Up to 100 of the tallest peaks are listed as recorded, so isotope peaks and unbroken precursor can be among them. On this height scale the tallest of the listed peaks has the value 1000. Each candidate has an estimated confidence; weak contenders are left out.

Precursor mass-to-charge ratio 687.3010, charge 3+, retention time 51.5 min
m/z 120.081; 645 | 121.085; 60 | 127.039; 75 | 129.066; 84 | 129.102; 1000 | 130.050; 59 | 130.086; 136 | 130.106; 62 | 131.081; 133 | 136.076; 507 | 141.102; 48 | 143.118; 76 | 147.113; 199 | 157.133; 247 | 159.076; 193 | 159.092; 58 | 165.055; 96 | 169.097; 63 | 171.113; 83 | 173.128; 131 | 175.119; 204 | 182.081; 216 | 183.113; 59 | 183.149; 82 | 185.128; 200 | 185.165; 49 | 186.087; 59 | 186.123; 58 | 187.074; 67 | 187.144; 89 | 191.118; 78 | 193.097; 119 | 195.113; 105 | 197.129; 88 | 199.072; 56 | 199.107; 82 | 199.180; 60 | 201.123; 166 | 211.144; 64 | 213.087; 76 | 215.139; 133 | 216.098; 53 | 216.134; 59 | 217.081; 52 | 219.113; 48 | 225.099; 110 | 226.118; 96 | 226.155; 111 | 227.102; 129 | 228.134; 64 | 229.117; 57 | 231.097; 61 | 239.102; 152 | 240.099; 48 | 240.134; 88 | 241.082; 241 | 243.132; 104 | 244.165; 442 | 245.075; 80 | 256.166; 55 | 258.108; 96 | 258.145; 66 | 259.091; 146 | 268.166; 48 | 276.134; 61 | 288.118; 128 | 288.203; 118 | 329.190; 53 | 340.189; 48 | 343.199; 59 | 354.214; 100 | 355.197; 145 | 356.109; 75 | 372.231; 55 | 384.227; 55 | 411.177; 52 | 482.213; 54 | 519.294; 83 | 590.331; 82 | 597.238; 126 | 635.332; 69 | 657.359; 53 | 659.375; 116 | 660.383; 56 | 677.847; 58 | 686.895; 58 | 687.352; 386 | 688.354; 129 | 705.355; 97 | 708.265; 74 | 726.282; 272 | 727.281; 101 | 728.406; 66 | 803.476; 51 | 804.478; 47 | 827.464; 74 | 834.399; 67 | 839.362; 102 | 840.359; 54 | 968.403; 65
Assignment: HSWADEIEEEEDAFQPK (confidence 0.99)
Modifications: none; Monoisotopic mass: 2058.8807 Da; Bond coverage: 14 of 16; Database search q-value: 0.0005
Matched peaks:
mz,ion
129.102,y1-H2O
120.081,immonium F
244.165,y2
726.282,b6
147.113,y1
355.197,y3-NH3
130.086,y1-NH3
597.238,b5
226.155,y2-H2O
225.099,b2
839.362,b7
727.281,b6 13C
354.214,y3-H2O
705.355,y6
519.294,y4
590.331,y5
708.265,b6-H2O
834.399,y7
968.403,b8
130.106,y1-H2O 13C
121.085,immonium F 13C
159.092,immonium W
372.231,y3
840.359,b7 13C
482.213,b4
411.177,b3
Apparently also in the isolation window: AIASKADAVKDINASLAALGY, 3+, precursor 688.04. Ions: y1 182.081, b2 185.128, y2 239.102, b3 256.166, b4 343.199, b7 657.359, b9 827.464

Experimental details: Digestion protease: trypsin. Which instrument and fragmentation? Q Exactive and HCD.